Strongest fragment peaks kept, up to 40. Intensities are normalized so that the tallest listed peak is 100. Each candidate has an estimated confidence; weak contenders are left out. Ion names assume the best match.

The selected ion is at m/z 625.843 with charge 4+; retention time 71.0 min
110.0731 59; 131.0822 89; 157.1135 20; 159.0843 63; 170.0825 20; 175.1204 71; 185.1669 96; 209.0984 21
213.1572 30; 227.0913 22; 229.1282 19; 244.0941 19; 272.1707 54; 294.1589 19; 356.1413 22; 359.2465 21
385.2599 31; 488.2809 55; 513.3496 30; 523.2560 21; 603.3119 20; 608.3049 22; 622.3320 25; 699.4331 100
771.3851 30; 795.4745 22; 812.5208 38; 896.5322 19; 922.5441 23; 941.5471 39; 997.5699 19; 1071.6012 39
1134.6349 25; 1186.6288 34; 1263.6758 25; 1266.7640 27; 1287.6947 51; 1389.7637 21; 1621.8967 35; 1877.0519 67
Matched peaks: y1 = 175.12, y3 = 359.25, y4 = 488.28, y5 = 603.31, y7 = 771.39, y9 = 997.57, y11 = 1266.76, y14 = 1621.90, y17 = 1877.05, y2-17 = 229.13, a2 = 131.08, internal HGV = 294.16, H immonium = 110.07
Peptide call: SAVGTAHGVVPEEIRILAPDEIAR, 0.90
Molecular formula: C109H182N32O35
Bond coverage: 9 of 23
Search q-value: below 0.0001
Protein: Acyl-CoA synthetases (AMP-forming)/AMP-acid ligases II (Cgl2872, Q8NLR6)
Location: 552-575
Species: Corynebacterium glutamicum
Precursor neutral mass: 2499.343 Da
Order not shown by the fragments: S1-H7, G8-V10, P11-E13, I14-R15, A18-P19, I22-A23
Apparently also in the isolation window: LVENMTDEEIWKLPR [z=3] - y2 = 272.17, y3 = 385.26, y4 = 513.35, y5 = 699.43, y6 = 812.52

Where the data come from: The biological material was derived from Corynebacterium glutamicum ATCC 13032. Sample conditions: strain: ATCC 13032; genotype: wild type; material: cells; medium: glucose minimal medium; time: late exponential phase; treatment: regular iron; dose: 36 µM iron. The digest was prepared with trypsin. Instrument for these spectra: TripleTOF 6600.